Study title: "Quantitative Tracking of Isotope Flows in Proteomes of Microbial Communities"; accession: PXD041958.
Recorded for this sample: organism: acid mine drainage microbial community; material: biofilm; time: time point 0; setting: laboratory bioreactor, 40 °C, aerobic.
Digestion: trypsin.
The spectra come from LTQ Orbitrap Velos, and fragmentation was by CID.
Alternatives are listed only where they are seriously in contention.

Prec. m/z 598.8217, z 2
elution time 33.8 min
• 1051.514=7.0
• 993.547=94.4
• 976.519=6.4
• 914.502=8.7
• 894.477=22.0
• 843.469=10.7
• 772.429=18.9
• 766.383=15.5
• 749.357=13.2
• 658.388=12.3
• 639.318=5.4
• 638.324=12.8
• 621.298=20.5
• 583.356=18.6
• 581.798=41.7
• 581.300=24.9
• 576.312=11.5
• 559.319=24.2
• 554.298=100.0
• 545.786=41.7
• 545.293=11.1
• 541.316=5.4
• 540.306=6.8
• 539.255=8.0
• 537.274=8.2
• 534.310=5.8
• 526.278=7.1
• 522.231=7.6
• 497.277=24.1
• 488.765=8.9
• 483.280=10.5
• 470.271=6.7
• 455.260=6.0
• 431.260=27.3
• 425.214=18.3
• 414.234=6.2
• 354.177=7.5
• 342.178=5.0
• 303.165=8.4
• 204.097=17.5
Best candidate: GPQAANVQKVNA
Estimated probability: 99%
Mods: none; Chemical formula: C50H85N17O17; Theoretical neutral mass: 1195.6309 Da; Precursor error: -1.7 ppm; Matched intensity: 81%; Cleavages seen: 9 of 11; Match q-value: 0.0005; Measured neutral mass: 1195.629 Da; Residues the ladder does not order: G1-Q3
Annotated peaks: y2 +NA (204.10), y3 +V (303.17), y4 +K (431.26), y5 +Q (559.32), y6 +V (658.39), y7 +N (772.43), y8 +A (843.47), y9 +A (914.50), b4 (354.18), b5 +A (425.21), b6 +N (539.26), b7 +V (638.32), b8 +Q (766.38), b9 +K (894.48), b10 +V (993.55), b10(2+) (497.28), b11(2+) +N (554.30), y4-NH3 (414.23), b6-NH3 (522.23), b7-NH3 (621.30), b8-NH3 (749.36), b10-NH3 (976.52), b10-NH3(2+) (488.77), b11-H2O(2+) (545.29), b11-NH3(2+) (545.79), internal NVQ (342.18), internal NVQK (470.27), internal PQAANV (581.30)